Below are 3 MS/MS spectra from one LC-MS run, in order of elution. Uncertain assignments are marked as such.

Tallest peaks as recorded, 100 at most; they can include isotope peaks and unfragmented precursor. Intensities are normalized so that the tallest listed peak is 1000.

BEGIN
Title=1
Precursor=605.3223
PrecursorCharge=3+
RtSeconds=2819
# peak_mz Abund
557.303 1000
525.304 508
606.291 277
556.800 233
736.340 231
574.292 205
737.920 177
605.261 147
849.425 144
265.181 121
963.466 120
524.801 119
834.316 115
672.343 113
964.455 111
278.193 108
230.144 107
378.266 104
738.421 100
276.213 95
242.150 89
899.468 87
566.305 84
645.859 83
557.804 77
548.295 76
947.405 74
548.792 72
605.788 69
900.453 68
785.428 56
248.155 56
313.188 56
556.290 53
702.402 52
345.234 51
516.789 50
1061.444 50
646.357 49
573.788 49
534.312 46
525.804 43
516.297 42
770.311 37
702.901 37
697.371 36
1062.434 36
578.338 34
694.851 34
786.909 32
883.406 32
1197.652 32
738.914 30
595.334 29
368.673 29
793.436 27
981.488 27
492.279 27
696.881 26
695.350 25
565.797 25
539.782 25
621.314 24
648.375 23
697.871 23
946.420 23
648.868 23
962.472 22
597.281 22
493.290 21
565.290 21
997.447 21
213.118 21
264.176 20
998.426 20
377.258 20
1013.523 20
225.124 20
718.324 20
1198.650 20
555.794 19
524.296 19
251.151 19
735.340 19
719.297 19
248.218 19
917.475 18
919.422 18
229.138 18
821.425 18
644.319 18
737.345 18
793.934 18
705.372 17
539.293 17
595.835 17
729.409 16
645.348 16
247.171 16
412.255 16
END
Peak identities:
278.193,y2
565.290,y9^2+
644.319,y11^2+
694.851,y12^2+
786.909,y14^2+
242.150,b2
313.188,b3
516.297,y9-H3PO4^2+
556.290,y9-H2O^2+
595.334,y11-H3PO4^2+
645.859,y12-H3PO4^2+
702.402,y13-H3PO4^2+
737.920,y14-H3PO4^2+
225.124,b2-NH3
565.797,y9^2+ M+1
595.835,y11-H3PO4^2+ M+1
646.357,y12-H3PO4^2+ M+1
695.350,y12^2+ M+1
702.901,y13-H3PO4^2+ M+1
738.421,y14-H3PO4^2+ M+1
Putative IDs:
1. LQAITASSANLR(+6.02)HS(+79.97)PR(+6.02): 80%
2. LQAITASS(+79.97)ANLR(+6.02)HSPR(+6.02): 10%
The peaks do not settle the modification site.

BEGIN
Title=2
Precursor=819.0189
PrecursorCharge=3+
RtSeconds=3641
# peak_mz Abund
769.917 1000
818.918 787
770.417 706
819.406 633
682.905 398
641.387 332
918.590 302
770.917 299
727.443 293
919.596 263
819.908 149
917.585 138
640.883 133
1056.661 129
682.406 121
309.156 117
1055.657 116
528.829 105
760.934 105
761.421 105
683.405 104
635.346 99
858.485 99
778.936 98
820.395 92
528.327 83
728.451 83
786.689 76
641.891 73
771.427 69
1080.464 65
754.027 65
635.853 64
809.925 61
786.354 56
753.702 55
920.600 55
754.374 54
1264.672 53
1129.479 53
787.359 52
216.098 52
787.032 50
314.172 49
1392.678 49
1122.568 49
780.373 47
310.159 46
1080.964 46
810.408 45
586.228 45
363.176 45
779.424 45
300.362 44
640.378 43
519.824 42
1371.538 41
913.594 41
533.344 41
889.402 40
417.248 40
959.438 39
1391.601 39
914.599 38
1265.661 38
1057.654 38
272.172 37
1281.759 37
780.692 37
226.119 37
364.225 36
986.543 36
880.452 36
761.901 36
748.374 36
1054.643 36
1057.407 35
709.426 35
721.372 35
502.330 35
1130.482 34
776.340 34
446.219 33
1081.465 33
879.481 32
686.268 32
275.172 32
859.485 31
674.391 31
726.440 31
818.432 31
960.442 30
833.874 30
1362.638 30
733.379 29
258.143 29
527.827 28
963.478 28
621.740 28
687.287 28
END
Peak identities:
502.330,y4
727.443,y6
364.225,y6^2+
858.485,y7
986.543,y8
709.426,y6-H2O
446.219,b4-NH3
776.340,b7-H3PO4
586.228,b10-H3PO4^2+
621.740,b11-H3PO4^2+
1371.538,b12-H3PO4
686.268,b12-H3PO4^2+
786.354,parent-H3PO4^3+
728.451,y6 M+1
786.689,parent-H3PO4^3+ M+1
859.485,y7 M+1
Putative IDs:
1. K(+4.03)NESS(+79.97)DEIS(+79.97)DAEQMPQHTLK(+4.03): 65%
2. K(+4.03)NES(+79.97)SDEIS(+79.97)DAEQMPQHTLK(+4.03): 25%
The peaks do not settle the modification site.

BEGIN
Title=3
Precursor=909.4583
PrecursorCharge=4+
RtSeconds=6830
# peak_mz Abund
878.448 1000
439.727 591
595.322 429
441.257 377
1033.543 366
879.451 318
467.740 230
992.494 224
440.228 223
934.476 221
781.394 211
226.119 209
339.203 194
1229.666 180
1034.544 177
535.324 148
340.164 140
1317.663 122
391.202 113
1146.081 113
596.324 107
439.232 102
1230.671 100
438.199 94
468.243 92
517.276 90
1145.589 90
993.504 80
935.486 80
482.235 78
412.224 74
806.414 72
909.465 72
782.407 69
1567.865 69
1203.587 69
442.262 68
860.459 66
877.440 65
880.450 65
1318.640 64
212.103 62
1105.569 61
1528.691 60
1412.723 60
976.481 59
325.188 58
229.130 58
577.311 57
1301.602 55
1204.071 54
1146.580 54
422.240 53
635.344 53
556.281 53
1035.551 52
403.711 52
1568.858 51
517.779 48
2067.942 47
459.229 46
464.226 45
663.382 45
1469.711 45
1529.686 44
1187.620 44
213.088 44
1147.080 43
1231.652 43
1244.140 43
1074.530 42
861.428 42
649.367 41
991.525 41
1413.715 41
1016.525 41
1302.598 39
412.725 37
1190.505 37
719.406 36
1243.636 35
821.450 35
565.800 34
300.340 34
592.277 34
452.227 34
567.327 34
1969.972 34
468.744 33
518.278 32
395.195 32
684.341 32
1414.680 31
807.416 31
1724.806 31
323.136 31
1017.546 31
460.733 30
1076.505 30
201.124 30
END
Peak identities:
441.257,y3
556.281,y4
684.341,y5
781.394,y6
391.202,y6^2+
878.448,y7
439.727,y7^2+
992.494,y8
1105.569,y9
1317.663,y11
2067.942,y18
1203.587,y21^2+
482.235,b5
595.322,b6
806.414,b8
403.711,b8^2+
934.476,b9
467.740,b9^2+
1033.543,b10
517.276,b10^2+
565.800,b11^2+
1229.666,b12
1567.865,b15
861.428,y7-NH3
1969.972,y18-H3PO4
464.226,b5-H2O
577.311,b6-H2O
395.195,b8-NH3^2+
459.229,b9-NH3^2+
1016.525,b10-NH3
567.327,a6
201.124,SL internal
212.103,PN internal
213.088,PD internal
226.119,PQ internal
325.188,LPN internal
339.203,PQL internal
340.164,PNQ internal
422.240,PVPQ internal
438.199,PPQD internal
439.232,PNQV internal
535.324,PVPQL internal
663.382,PQLPVQ internal
440.228,y7^2+ M+1
442.262,y3 M+1
468.243,b9^2+ M+1
468.744,b9^2+ M+2
517.779,b10^2+ M+1
518.278,b10^2+ M+2
596.324,b6 M+1
807.416,b8 M+1
879.451,y7 M+1
880.450,y7 M+2
935.486,b9 M+1
993.504,y8 M+1
1034.544,b10 M+1
1035.551,b10 M+2
1230.671,b12 M+1
1568.858,b15 M+1
Putative IDs:
1. GSHSLLPNQVPVPQLPVQSATS(+79.97)PDLNPPQDPYR(+6.02): 75%
2. GSHSLLPNQVPVPQLPVQS(+79.97)ATSPDLNPPQDPYR(+6.02): 15%
3. GSHSLLPNQVPVPQLPVQSAT(+79.97)SPDLNPPQDPYR(+6.02): 10%
The peaks do not settle the modification site.

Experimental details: The specimen is from Homo sapiens. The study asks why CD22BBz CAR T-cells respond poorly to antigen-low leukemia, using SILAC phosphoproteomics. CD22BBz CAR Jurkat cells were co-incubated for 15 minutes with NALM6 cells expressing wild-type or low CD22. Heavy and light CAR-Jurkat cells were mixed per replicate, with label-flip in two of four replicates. The sample: strain: Jurkat (CD22BBz CAR clone) co-incubated with NALM6; material: cells; time: 15 min co-incubation; extract: phosphopeptides (TiO2 and Fe-NTA enrichment); fraction: high pH fraction 11. Proteolytic enzyme: trypsin. The peptide ions were fragmented by HCD; the mass spectrometer was Q Exactive HF-X.